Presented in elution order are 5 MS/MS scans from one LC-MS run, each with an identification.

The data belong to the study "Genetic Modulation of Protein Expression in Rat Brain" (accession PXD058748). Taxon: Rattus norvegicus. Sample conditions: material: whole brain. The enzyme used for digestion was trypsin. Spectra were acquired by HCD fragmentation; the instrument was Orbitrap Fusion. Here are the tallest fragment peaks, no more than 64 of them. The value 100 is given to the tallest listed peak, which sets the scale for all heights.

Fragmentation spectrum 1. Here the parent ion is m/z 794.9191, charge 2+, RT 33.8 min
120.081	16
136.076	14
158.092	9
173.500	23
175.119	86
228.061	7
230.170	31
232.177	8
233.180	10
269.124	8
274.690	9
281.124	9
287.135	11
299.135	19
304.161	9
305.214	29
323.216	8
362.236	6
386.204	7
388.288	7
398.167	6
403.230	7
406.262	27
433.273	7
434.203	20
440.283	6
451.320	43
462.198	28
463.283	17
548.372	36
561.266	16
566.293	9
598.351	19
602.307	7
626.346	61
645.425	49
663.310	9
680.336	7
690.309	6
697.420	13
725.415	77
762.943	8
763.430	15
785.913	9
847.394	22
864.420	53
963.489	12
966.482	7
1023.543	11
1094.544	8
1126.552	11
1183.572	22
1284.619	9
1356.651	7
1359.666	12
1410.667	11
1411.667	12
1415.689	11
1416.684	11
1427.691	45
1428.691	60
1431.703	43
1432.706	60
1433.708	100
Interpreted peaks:
m/z 175.119: y1
m/z 304.161: y2
m/z 403.230: y3
m/z 566.293: y4
m/z 680.336: y5
m/z 864.420: y7
m/z 963.489: y8
m/z 1126.552: y9
m/z 1183.572: y10
m/z 406.262: b1
m/z 463.283: b2
m/z 626.346: b3
m/z 725.415: b4
m/z 1023.543: b7
m/z 158.092: y1-NH3
m/z 287.135: y2-NH3
m/z 386.204: y3-NH3
m/z 663.310: y5-NH3
m/z 847.394: y7-NH3
m/z 598.351: a3
m/z 697.420: a4
m/z 785.913: prec-H2O(2+)
m/z 281.124: internal PSN-H2O
m/z 299.135: internal PSN
m/z 462.198: internal PSNY
m/z 561.266: internal PSNYV
m/z 690.309: internal PSNYVE
m/z 136.076: Imm-Y
m/z 305.214: whole tag
Interpretation: [TMTpro]-TGYVPSNYVER 0.99

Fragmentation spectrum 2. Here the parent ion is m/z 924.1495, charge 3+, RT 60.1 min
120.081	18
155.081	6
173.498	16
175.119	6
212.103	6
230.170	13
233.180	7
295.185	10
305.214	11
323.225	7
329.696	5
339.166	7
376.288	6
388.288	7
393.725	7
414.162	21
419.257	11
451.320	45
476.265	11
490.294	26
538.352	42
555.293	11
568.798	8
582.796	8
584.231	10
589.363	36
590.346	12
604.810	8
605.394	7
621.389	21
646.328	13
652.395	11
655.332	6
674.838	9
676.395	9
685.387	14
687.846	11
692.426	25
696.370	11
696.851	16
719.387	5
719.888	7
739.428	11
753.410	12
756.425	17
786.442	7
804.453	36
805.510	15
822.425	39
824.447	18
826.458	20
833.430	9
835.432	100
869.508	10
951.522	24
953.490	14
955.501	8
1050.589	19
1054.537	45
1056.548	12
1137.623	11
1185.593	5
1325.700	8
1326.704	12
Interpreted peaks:
m/z 451.320: y1
m/z 538.352: y2
m/z 685.387: y3
m/z 756.425: y4
m/z 869.508: y5
m/z 419.257: b1
m/z 490.294: b2
m/z 589.363: b3
m/z 676.395: b4
m/z 804.453: b5
m/z 951.522: b6
m/z 1050.589: b7
m/z 1137.623: b8
m/z 621.389: y3-CH4SO
m/z 692.426: y4-CH4SO
m/z 805.510: y5-CH4SO
m/z 786.442: b5-H2O
m/z 120.081: Imm-F
m/z 305.214: whole tag
Interpretation: [TMTpro]-NAVSQFVSSM[Oxidation]SASADVLAM[Oxidation]SK[TMTpro] 0.99

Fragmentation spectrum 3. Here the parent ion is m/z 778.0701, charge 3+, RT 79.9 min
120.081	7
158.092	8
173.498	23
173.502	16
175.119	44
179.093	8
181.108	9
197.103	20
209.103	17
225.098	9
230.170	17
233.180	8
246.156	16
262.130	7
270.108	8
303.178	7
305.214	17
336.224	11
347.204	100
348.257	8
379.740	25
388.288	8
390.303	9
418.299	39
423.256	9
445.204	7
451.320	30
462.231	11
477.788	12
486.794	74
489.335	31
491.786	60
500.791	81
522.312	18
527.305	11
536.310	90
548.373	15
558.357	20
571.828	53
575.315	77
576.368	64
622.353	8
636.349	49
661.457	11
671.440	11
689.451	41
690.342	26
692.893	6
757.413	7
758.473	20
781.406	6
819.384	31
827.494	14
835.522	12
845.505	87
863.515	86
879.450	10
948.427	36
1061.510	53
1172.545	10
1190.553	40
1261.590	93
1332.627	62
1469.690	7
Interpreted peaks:
m/z 175.119: y1
m/z 246.156: y2
m/z 347.204: y3
m/z 462.231: y4
m/z 575.315: y5
m/z 690.342: y6
m/z 819.384: y7
m/z 948.427: y8
m/z 1061.510: y9
m/z 1190.553: y10
m/z 1261.590: y11
m/z 1332.627: y12
m/z 1469.690: y13
m/z 418.299: b1
m/z 489.335: b2
m/z 576.368: b3
m/z 689.451: b4
m/z 863.515: b6
m/z 500.791: b7(2+)
m/z 536.310: b8(2+)
m/z 571.828: b9(2+)
m/z 636.349: b10(2+)
m/z 692.893: b11(2+)
m/z 757.413: b12(2+)
m/z 879.450: b14(2+)
m/z 158.092: y1-NH3
m/z 445.204: y4-NH3
m/z 1172.545: y10-H2O
m/z 558.357: b3-H2O
m/z 671.440: b4-H2O
m/z 758.473: b5-H2O
m/z 845.505: b6-H2O
m/z 491.786: b7-H2O(2+)
m/z 527.305: b8-H2O(2+)
m/z 390.303: a1
m/z 548.373: a3
m/z 661.457: a4
m/z 835.522: a6
m/z 181.108: internal HA-CO
m/z 197.103: internal SH-CO
m/z 209.103: internal HA
m/z 225.098: internal SH
m/z 305.214: whole tag
Interpretation: [TMTpro]-LASLSSHAAELEEDLDTAR 0.99

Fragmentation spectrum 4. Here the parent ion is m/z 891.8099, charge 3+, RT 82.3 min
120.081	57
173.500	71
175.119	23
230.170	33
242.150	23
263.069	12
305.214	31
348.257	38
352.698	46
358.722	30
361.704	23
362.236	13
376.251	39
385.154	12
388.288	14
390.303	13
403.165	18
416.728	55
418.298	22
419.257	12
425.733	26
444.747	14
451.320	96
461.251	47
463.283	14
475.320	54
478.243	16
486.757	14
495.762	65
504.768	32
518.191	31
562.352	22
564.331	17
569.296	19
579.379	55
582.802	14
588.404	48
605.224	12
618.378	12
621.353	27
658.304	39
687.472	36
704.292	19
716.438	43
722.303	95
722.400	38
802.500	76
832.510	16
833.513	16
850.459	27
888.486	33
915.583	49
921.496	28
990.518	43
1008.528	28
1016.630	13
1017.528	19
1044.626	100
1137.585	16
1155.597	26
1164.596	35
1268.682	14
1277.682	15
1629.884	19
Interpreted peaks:
m/z 451.320: y1
m/z 579.379: y2
m/z 716.438: y3
m/z 358.722: y3(2+)
m/z 888.486: y5
m/z 444.747: y5(2+)
m/z 1017.528: y6
m/z 1164.596: y7
m/z 582.802: y7(2+)
m/z 1277.682: y8
m/z 362.236: b1
m/z 463.283: b2
m/z 564.331: b3
m/z 621.353: b4
m/z 722.400: b5
m/z 850.459: b6
m/z 921.496: b7
m/z 1008.528: b8
m/z 1155.597: b9
m/z 1268.682: b10
m/z 562.352: y2-NH3
m/z 990.518: b8-H2O
m/z 1137.585: b9-H2O
m/z 120.081: Imm-F
m/z 305.214: whole tag
Interpretation: [TMTpro]-GTTGTQASFLQLFEGDHQK[TMTpro] 0.99

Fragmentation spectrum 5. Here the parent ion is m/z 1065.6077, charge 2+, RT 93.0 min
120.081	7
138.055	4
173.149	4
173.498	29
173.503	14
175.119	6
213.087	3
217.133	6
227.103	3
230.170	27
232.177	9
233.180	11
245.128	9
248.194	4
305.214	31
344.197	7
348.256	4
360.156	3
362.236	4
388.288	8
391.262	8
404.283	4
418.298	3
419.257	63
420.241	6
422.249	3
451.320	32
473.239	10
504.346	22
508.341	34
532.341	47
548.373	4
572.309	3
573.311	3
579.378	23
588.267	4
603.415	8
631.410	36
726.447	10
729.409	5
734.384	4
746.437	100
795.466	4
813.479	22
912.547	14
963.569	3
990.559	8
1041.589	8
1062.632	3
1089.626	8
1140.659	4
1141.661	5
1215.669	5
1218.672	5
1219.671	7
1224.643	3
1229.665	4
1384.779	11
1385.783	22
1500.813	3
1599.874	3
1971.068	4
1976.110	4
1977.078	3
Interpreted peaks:
m/z 451.320: y1
m/z 508.341: y2
m/z 579.378: y3
m/z 726.447: y4
m/z 813.479: y5
m/z 912.547: y6
m/z 1041.589: y7
m/z 1140.659: y8
m/z 1384.779: y10
m/z 419.257: b1
m/z 532.341: b2
m/z 631.410: b3
m/z 746.437: b4
m/z 990.559: b6
m/z 1089.626: b7
m/z 1218.672: b8
m/z 795.466: y5-H2O
m/z 729.409: b4-NH3
m/z 391.262: a1
m/z 504.346: a2
m/z 603.415: a3
m/z 213.087: internal DP
m/z 217.133: internal PF-CO
m/z 245.128: internal PF
m/z 344.197: internal PFV
m/z 360.156: internal DPF
m/z 473.239: internal PFVE
m/z 572.309: internal PFVEV
m/z 120.081: Imm-F
m/z 305.214: whole tag
m/z 1141.661: y8 iso1
m/z 1219.671: b8 iso1
Interpretation: [TMTpro]-NLVDPFVEVSFAGK[TMTpro] 0.99